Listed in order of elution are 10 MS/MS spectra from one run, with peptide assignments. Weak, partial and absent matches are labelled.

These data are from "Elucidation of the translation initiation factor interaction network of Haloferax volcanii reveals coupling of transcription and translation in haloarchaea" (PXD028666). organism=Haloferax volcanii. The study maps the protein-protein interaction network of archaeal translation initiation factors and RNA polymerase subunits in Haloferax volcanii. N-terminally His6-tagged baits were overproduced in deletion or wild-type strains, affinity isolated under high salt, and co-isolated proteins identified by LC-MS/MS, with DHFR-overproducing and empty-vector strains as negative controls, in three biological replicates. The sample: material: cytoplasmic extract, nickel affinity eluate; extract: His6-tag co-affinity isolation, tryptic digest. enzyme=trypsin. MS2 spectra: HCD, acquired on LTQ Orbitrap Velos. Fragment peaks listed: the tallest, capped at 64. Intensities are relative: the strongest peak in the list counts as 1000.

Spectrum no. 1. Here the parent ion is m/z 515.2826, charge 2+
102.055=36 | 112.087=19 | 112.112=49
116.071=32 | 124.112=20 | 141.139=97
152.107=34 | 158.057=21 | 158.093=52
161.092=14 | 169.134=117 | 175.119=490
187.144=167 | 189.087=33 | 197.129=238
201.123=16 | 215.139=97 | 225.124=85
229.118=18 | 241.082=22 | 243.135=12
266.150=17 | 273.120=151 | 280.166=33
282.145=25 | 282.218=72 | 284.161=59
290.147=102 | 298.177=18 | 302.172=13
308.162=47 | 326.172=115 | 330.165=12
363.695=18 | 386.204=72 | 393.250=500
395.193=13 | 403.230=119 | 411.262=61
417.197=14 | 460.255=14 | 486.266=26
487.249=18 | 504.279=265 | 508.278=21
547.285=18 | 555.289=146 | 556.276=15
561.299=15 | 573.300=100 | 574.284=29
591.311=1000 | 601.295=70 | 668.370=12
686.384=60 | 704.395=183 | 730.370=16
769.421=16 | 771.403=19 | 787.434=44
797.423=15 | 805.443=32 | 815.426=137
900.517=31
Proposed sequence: ELT[-18.0106]LSTIDR
Match confidence: 90%
Explained peaks: a1+ at 102.06 | immonium R-NH3 at 112.09 | y1-NH3+ at 158.09 | internal ST-CO at 161.09 | internal LT[-18.0106]-CO at 169.13 | y1+ at 175.12 | internal ST at 189.09 | internal LT[-18.0106] at 197.13 | internal LS at 201.12 | a2+ at 215.14 | b2-H2O+ at 225.12 | internal ID at 229.12 | b2+ at 243.14 | internal T[-18.0106]LS-H2O at 266.15 | y2-NH3+ at 273.12 | internal T[-18.0106]LS at 284.16 | y2+ at 290.15 | a3+ at 298.18 | internal LST at 302.17 | b3-H2O+ at 308.16 | b3+ at 326.17 | internal TID at 330.17 | y3-NH3+ at 386.20 | y3+ at 403.23 | internal STID at 417.20 | y4-H2O+ at 486.27 | y4-NH3+ at 487.25 | y4+ at 504.28 | b5-H2O+ at 508.28 | y5-H2O+ at 573.30 | y5-NH3+ at 574.28 | y5+ at 591.31 | y6-H2O+ at 686.38 | y6+ at 704.40 | y7-H2O+ at 769.42 | y7+ at 787.43 | y8+ at 900.52

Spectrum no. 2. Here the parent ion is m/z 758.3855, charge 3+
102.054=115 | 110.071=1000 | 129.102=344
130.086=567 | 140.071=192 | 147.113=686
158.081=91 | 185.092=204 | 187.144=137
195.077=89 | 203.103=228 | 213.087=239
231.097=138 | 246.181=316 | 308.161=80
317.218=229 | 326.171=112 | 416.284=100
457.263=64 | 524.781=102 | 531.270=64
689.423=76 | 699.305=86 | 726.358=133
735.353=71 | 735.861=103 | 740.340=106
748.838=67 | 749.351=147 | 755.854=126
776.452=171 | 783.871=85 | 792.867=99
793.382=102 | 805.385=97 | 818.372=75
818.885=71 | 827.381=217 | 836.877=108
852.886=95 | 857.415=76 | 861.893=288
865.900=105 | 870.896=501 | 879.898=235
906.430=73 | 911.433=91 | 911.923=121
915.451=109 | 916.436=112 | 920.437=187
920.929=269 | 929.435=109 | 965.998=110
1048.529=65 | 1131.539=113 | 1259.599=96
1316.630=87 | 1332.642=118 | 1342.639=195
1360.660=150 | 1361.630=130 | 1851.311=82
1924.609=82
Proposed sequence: ETIEEIREMQTHSSSVVAVK
Match confidence: 99%
Explained peaks: a1+ at 102.05 | immonium H at 110.07 | y1-H2O+ at 129.10 | y1-NH3+ at 130.09 | y1+ at 147.11 | a2+ at 203.10 | b2-H2O+ at 213.09 | b2+ at 231.10 | y2+ at 246.18 | y3+ at 317.22 | b3-H2O+ at 326.17 | y4+ at 416.28 | y9++ at 457.26 | y7+ at 689.42 | b12-H2O++ at 740.34 | b12++ at 749.35 | y8+ at 776.45 | b13-H2O++ at 783.87 | b13++ at 792.87 | b14-H2O++ at 827.38 | b15-H2O++ at 870.90 | b15++ at 879.90 | b16-H2O++ at 920.44 | b16-NH3++ at 920.93 | b16++ at 929.44 | b9+ at 1131.54 | b10+ at 1259.60 | a11+ at 1332.64 | b11-H2O+ at 1342.64 | b11+ at 1360.66

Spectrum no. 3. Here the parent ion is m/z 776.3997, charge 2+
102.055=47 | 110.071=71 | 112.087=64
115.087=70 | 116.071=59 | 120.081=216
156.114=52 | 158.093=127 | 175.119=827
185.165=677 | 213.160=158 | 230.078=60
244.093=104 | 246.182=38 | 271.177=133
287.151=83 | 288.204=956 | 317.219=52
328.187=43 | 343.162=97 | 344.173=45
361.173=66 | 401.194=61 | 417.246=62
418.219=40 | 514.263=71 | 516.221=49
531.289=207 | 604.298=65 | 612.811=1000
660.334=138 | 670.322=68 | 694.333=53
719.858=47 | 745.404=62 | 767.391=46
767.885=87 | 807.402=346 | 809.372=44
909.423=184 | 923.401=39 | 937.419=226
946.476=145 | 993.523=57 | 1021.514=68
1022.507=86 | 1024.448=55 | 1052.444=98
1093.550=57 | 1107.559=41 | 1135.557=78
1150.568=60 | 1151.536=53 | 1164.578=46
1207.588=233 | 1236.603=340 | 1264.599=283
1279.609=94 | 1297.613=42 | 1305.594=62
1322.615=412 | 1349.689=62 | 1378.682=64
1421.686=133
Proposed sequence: unknown

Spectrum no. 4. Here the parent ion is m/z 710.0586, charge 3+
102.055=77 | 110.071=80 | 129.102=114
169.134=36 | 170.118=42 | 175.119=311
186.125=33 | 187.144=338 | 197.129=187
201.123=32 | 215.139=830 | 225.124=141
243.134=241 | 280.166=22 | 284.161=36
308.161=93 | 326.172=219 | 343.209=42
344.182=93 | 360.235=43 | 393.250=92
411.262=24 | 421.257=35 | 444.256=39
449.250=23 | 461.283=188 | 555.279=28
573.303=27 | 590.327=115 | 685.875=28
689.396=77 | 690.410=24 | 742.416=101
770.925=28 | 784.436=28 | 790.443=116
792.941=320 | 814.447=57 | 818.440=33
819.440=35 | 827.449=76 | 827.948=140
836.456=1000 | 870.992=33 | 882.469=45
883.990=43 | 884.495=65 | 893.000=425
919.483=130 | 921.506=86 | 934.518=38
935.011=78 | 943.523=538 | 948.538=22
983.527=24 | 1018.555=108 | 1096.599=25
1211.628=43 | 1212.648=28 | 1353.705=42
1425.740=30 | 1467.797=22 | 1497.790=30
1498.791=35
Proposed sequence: ELTLSTID[-18.0106]RVVETVETGKR
Match confidence: 85%
Not ruled out: none of these (15%)
Explained peaks: a1+ at 102.06 | y1+ at 175.12 | internal GK at 186.13 | internal LS at 201.12 | a2+ at 215.14 | b2-H2O+ at 225.12 | b2+ at 243.13 | b3-H2O+ at 326.17 | y3-NH3+ at 343.21 | b3+ at 344.18 | y3+ at 360.24 | y4-NH3+ at 444.26 | y4+ at 461.28 | y5-NH3+ at 573.30 | y5+ at 590.33 | y12++ at 685.88 | y6+ at 689.40 | y13++ at 742.42 | y7+ at 790.44 | y14++ at 792.94 | y15-H2O++ at 827.45 | y15-NH3++ at 827.95 | y15++ at 836.46 | y16-H2O++ at 883.99 | y16-H2O++ iso1 at 884.50 | y16++ at 893.00 | y8+ at 919.48 | y17-H2O++ at 934.52 | y17-NH3++ at 935.01 | y17++ at 943.52 | y9+ at 1018.56 | y12-NH3+ at 1353.71

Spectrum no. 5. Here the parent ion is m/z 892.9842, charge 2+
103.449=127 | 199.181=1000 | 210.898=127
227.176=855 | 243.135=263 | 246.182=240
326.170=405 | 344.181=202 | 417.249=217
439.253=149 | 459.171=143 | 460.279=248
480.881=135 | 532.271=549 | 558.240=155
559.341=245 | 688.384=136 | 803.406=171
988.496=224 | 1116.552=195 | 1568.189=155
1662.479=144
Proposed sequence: IIIETVGAGQN[+0.9840]EVDVVK
Match confidence: 90%
Not ruled out: IIIETVGAGQ[+0.9840]NEVDVVK (5%)
Explained peaks (top candidate): a2+ at 199.18 | b2+ at 227.18 | internal IE at 243.14 | y2+ at 246.18 | internal IET-H2O at 326.17 | internal IET at 344.18 | internal N[+0.9840]EVD at 459.17 | y4+ at 460.28 | y5+ at 559.34 | y6+ at 688.38 | y7+ at 803.41 | y9+ at 988.50 | y11+ at 1116.55

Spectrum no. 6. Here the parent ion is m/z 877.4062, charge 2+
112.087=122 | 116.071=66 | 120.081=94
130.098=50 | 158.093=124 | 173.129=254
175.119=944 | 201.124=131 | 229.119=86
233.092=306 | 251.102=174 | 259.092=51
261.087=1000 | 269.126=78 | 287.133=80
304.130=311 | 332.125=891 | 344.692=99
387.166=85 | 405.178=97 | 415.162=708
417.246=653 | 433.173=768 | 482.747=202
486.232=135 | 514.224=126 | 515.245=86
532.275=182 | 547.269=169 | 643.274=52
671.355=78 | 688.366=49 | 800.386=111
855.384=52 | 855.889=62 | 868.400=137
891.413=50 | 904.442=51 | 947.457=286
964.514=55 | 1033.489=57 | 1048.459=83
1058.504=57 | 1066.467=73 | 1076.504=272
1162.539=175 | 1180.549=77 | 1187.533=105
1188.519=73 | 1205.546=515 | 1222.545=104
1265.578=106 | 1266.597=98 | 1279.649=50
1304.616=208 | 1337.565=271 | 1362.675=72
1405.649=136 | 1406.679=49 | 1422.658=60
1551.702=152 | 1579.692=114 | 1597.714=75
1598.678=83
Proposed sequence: D[-18.0106]YATVEEFERDLER
Match confidence: 90%
Explained peaks: immonium R-NH3 at 112.09 | immonium F at 120.08 | y1-NH3+ at 158.09 | internal TV-CO at 173.13 | y1+ at 175.12 | internal TV at 201.12 | internal VE at 229.12 | a2+ at 233.09 | internal EE at 259.09 | b2+ at 261.09 | y2-NH3+ at 287.13 | a3+ at 304.13 | b3+ at 332.13 | a4+ at 405.18 | b4-H2O+ at 415.16 | y3+ at 417.25 | b4+ at 433.17 | y7++ at 482.75 | y4-NH3+ at 515.25 | y4+ at 532.28 | y8++ at 547.27 | b6-H2O+ at 643.27 | y6-NH3+ at 800.39 | precursor-H2O++ at 868.40 | y7-NH3+ at 947.46 | y8-NH3+ at 1076.50 | y9-NH3+ at 1205.55 | b10+ at 1222.55 | y10-NH3+ at 1304.62 | b11+ at 1337.57 | y11-NH3+ at 1405.65 | a13+ at 1551.70 | b13+ at 1579.69

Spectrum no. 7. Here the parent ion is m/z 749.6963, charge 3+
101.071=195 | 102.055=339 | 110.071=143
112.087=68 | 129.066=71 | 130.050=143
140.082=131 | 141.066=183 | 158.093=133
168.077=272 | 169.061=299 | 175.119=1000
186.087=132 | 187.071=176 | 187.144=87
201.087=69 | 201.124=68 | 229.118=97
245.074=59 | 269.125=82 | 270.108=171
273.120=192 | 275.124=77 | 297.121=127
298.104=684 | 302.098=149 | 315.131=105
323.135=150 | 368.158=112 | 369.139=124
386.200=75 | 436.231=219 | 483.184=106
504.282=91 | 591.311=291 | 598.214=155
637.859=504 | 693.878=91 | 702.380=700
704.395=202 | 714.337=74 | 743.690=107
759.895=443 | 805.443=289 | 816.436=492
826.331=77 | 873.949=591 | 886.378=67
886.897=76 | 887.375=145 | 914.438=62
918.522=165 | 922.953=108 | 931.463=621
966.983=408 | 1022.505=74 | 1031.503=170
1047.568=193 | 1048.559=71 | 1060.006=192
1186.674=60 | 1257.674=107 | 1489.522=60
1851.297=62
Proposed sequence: QGEADDLDEARELTLSTIDR
Match confidence: 99%
Explained peaks: a1+ at 101.07 | immonium E at 102.06 | immonium R-NH3 at 112.09 | a2+ at 158.09 | b2-H2O+ at 168.08 | b2-NH3+ at 169.06 | y1+ at 175.12 | b2+ at 186.09 | internal GE at 187.07 | internal EA at 201.09 | internal LS at 201.12 | internal DL at 229.12 | y2-NH3+ at 273.12 | b3-H2O+ at 297.12 | b3-NH3+ at 298.10 | internal ADD at 302.10 | b3+ at 315.13 | b4-H2O+ at 368.16 | b4-NH3+ at 369.14 | y3-NH3+ at 386.20 | b5-H2O+ at 483.18 | y4+ at 504.28 | y5+ at 591.31 | b6-H2O+ at 598.21 | y11++ at 637.86 | y12++ at 702.38 | y6+ at 704.40 | precursor-H2O+++ at 743.69 | y13++ at 759.90 | y7+ at 805.44 | y14++ at 816.44 | b8-H2O+ at 826.33 | y15++ at 873.95 | y8+ at 918.52 | y16-NH3++ at 922.95 | y16++ at 931.46 | y17++ at 966.98 | y18-H2O++ at 1022.51 | y18++ at 1031.50 | y9+ at 1047.57 | y19++ at 1060.01 | y11-NH3+ at 1257.67

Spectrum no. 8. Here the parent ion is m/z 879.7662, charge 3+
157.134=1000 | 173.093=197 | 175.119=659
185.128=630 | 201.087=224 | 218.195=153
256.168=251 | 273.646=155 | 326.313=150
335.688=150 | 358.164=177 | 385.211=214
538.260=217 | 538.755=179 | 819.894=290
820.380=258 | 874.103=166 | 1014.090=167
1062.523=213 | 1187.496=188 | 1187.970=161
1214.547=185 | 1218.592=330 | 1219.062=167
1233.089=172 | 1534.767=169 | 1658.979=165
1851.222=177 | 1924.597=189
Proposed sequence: ALAELTERDYATVEEFERD[-18.0106]LER
Match confidence: 25%
Not ruled out: ALAELTERDYATVEEFERDLE[-18.0106]R (10%); none of these (65%)
Explained peaks (top candidate): a2+ at 157.13 | internal AT at 173.09 | y1+ at 175.12 | b2+ at 185.13 | internal AE at 201.09 | b3+ at 256.17 | y5++ at 335.69 | internal VEE at 358.16 | b4+ at 385.21 | y8++ at 538.26 | y13++ at 819.89 | precursor-NH3+++ at 874.10 | b18++ at 1062.52 | y20-NH3++ at 1218.59

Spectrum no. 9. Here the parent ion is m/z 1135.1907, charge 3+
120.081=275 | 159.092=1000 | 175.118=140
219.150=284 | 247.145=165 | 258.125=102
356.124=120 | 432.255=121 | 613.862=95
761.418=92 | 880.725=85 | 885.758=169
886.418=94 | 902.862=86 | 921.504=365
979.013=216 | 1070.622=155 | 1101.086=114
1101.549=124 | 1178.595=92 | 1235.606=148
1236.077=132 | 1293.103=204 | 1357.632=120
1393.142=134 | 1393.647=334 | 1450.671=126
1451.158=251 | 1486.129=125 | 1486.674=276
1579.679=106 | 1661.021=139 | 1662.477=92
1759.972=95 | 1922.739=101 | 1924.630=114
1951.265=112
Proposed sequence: VFWADAEDD[-18.0106]GDEDDSSAAGIERPLVVTESVAR
Match confidence: 10%
Not ruled out: VFWADAEDDGD[-18.0106]EDDSSAAGIERPLVVTESVAR (10%); VFWADAEDDGDED[-18.0106]DSSAAGIERPLVVTESVAR (10%); none of these (70%)
Explained peaks (top candidate): immonium F at 120.08 | immonium W at 159.09 | y1+ at 175.12 | a2+ at 219.15 | b2+ at 247.15 | internal WA at 258.13 | y4+ at 432.26 | y11++ at 613.86 | y7+ at 761.42 | y18++ at 921.50 | y19++ at 979.01 | y10+ at 1070.62 | y24++ at 1235.61 | y25++ at 1293.10 | y26++ at 1357.63 | y27++ at 1393.14 | y27++ iso1 at 1393.65 | y28++ at 1450.67 | b28++ at 1486.67 | b30++ at 1579.68

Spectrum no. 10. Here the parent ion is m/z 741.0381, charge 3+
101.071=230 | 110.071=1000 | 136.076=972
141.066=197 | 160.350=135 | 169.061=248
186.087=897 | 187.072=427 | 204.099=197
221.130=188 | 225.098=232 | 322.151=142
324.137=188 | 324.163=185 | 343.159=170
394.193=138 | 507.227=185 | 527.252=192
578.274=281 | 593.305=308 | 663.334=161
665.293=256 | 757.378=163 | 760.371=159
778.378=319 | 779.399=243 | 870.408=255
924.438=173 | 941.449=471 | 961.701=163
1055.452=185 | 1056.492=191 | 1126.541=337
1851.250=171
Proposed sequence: ANPSHASLYNALQDVLHSVQG
Match confidence: 90%
Explained peaks: immonium Q at 101.07 | immonium H at 110.07 | immonium Y at 136.08 | b2-NH3+ at 169.06 | b2+ at 186.09 | y2-NH3+ at 187.07 | y2+ at 204.10 | internal SH at 225.10 | internal PSH at 322.15 | internal QDV at 343.16 | b5+ at 507.23 | y5+ at 527.25 | b6+ at 578.27 | internal PSHASL at 593.31 | b7+ at 665.29 | b8-H2O+ at 760.37 | b8+ at 778.38 | b9-NH3+ at 924.44 | b9+ at 941.45 | b11+ at 1126.54